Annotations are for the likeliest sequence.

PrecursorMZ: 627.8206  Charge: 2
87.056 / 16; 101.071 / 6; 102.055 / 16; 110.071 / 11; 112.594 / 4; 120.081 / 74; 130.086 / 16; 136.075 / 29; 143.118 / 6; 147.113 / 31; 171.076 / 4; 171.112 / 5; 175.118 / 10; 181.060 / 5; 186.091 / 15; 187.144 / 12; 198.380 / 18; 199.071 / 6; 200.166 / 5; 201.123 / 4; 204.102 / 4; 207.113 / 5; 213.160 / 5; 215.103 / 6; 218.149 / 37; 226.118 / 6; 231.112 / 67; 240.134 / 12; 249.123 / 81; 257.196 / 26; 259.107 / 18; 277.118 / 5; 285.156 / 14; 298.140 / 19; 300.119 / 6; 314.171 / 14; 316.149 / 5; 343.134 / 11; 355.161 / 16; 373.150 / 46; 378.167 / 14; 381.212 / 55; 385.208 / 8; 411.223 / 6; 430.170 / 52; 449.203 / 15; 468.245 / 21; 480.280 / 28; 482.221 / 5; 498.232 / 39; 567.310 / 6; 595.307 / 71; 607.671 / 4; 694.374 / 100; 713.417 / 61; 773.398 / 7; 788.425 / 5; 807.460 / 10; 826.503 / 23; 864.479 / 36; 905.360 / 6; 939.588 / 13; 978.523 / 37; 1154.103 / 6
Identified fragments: 147.113 [y1] | 218.149 [y2] | 381.212 [y3] | 480.280 [y4] | 595.307 [y5] | 694.374 [y6] | 807.460 [y7] | 864.479 [y8] | 978.523 [y9] | 277.118 [b2] | 130.086 [y1-NH3] | 201.123 [y2-NH3] | 259.107 [b2-H2O] | 373.150 [b3-H2O] | 430.170 [b4-H2O] | 102.055 [a1] | 249.123 [a2] | 143.118 [GL-CO internal] | 171.112 [GL internal] | 213.160 [LV internal] | 215.103 [VD internal] | 285.156 [NGL internal] | 314.171 [VDV internal] | 378.167 [DVY internal] | 385.208 [GLVD internal] | 449.203 [DVYA internal] | 87.056 [immonium N] | 120.081 [immonium F] | 136.075 [immonium Y]
Call: EFNGLVDVYAK [secure]
Elemental formula: C58H87N13O18; Theoretical neutral mass: 1253.6292 Da; Bonds covered: 9 of 10; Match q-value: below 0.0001; Neutral mass: 1253.627 Da

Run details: Source organism: Schistosoma mansoni. Recorded for this sample: material: esophageal fragment of adult worm; time: adult, 45 days after mouse infection. Digest: trypsin. Run on Q Exactive HF.